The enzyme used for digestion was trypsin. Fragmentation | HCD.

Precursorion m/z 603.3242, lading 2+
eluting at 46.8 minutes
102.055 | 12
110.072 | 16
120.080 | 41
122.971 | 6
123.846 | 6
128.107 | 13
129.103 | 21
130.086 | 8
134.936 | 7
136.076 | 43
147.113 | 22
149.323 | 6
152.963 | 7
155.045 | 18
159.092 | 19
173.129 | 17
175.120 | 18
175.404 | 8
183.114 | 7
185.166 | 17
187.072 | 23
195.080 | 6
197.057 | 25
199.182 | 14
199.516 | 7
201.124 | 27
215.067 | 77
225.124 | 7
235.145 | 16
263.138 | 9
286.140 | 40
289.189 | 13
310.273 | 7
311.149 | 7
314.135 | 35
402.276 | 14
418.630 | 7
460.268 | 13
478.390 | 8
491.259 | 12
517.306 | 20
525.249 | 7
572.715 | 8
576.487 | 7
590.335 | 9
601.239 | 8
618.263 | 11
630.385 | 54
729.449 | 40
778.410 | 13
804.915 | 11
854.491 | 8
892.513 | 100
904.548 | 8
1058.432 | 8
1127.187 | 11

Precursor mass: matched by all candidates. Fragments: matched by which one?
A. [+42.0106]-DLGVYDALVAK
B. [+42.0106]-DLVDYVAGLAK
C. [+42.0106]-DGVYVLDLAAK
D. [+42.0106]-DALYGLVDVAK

C - [+42.0106]-DGVYVLDLAAK. Counting the matched b and y ions gives 1 for A, 1 for B, 9 for C and 1 for D.

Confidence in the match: near certain
Matched peaks: {"129.103": "y1-H2O", "130.086": "y1-NH3", "136.076": "Imm-Y", "147.113": "y1", "187.072": "a2", "197.057": "b2-H2O", "201.124": "y2-NH3", "215.067": "b2", "235.145": "int. VY-CO", "263.138": "int. VY", "286.140": "a3", "289.189": "y3", "314.135": "b3", "402.276": "y4", "517.306": "y5", "630.385": "y6", "729.449": "y7", "892.513": "y8"}